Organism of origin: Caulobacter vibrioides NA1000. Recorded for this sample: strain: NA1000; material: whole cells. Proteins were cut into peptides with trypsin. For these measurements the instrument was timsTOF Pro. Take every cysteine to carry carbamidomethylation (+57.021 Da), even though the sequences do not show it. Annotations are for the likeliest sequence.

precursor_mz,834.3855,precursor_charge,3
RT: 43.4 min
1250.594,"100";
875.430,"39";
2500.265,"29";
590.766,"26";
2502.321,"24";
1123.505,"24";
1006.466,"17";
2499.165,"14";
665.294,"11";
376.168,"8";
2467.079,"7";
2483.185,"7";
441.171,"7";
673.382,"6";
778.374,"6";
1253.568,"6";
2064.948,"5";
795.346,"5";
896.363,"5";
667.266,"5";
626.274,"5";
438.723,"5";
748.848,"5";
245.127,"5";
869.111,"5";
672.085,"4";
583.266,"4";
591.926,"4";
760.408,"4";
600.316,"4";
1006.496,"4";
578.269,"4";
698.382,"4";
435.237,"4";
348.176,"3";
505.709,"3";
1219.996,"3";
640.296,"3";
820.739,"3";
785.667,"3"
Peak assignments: 245.13 = internal PF, 376.17 = internal PFM, 441.17 = b4, 578.27 = y6, 665.29 = y7, 667.27 = b6, 778.37 = y8, 875.43 = y9, 896.36 = b8, 1006.47 = y10, 1123.51 = b10, 1250.59 = y12
Leading candidate: DPNNPEQTNIGAPFMPLSMGDAGK, probable
Calculated mass: 2500.1363 Da
Precursor error: -0.6 ppm
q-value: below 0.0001
From protein: L-lysine 6-oxidase (CCNA_00591, A0A0H3C436)
Protein's organism: Caulobacter vibrioides
Order not fixed by the main ion series: D1-N4, P5-E6, Q7-T8, N9-I10, G11-A12, P13-F14, M19-K24